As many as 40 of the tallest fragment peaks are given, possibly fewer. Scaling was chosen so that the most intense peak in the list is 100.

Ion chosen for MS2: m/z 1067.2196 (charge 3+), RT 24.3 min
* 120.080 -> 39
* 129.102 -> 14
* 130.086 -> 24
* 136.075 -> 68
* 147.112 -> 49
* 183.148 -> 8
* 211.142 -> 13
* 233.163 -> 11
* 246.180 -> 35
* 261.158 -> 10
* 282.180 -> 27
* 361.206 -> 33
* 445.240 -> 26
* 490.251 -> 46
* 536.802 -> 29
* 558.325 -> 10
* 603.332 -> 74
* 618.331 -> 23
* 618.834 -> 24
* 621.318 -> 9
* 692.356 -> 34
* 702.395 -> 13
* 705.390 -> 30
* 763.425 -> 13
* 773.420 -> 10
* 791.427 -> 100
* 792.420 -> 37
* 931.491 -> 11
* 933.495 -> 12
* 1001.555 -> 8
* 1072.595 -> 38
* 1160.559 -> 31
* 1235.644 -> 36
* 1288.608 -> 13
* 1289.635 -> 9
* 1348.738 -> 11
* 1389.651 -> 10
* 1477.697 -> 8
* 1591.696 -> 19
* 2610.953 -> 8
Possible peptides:
* KYESIAVPLAYLFIDSTQDNTQVLEDVK, confident
PTMs: none; Formula: C145H227N33O48; Theoretical neutral mass: 3198.6336 Da; Precursor error: +1.0 ppm; Share of listed intensity explained: 91%; Bond coverage: 17 of 27; Protein: Protein disulfide-isomerase 2 (pdi2, Q54EN4); Protein positions: 261-288; Organism: Dictyostelium discoideum; Precursor neutral mass: 3198.637 Da; Residues the ladder does not order: K1-I5, P8-L9, F13-S16, D19-N20, T21-Q22
Peak assignments: y1+ +K = 147.112, y2+ +V = 246.180, y3+ +D = 361.206, y4+ +E = 490.251, y5+ +L = 603.332, y6+ +V = 702.395, y8+ +TQ = 931.491, y10+ +DN = 1160.559, y11+ +Q = 1288.608, y12+ +T = 1389.651, b5+ = 621.318, b6+ +A = 692.356, b7+ +V = 791.427, b9+ +PL = 1001.555, b10+ +A = 1072.595, b10++ = 536.802, b11+ +Y = 1235.644, b11++ = 618.331, b12+ +L = 1348.738, y1-H2O+ = 129.102, y1-NH3+ = 130.086, b7-H2O+ = 773.420, a7+ = 763.425, int. PL-CO = 183.148, int. PL = 211.142, int. LF-CO = 233.163, int. LF = 261.158, int. PLA = 282.180, int. PLAY = 445.240, int. PLAYL = 558.325, int. PLAYLF = 705.390, imm. F = 120.080, imm. Y = 136.075, b11++ isotope = 618.834

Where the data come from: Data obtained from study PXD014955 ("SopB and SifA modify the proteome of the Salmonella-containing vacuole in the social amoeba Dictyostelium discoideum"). The study covers Dictyostelium discoideum and Salmonella enterica subsp. enterica serovar Typhimurium str. 14028S. Sample conditions: fraction: gel slice 5. Proteins were subjected to digestion with trypsin. Spectra were recorded on Q Exactive using HCD fragmentation.